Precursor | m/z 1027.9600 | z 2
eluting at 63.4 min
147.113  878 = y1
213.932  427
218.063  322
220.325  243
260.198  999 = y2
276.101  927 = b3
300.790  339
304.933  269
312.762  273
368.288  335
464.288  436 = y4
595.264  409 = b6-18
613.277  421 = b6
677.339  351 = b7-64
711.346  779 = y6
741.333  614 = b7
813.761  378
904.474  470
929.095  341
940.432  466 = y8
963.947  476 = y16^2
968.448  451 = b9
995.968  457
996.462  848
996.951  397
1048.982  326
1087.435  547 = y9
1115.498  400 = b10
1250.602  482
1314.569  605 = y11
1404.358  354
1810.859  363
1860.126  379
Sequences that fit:
#1 GAM[+15.9949]VTHQNIM[+15.9949]NDC[+57.0215]SGFIK (firm)
Modified residues: oxidation on M3, oxidation on M10 and carbamidomethylation on C13
Chemical formula: C84H135N25O29S3
Share of listed intensity explained: 56%
Bonds covered: 10 of 17
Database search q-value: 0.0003
Organism: Rattus norvegicus
Observed mass: 2053.905 Da
Residues whose order the peaks leave open: G1-A2, V4-H6, N8-I9, N11-D12, C13-S14, G15-F16

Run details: The sample is from Rattus norvegicus. Sample conditions: strain: Sprague-Dawley; material: liver; treatment: none (standard diet alone); dose: 0 mg/kg body weight; medium: standard diet; time: 12 weeks. enzyme=trypsin. How were the spectra acquired? On Q Exactive, using HCD.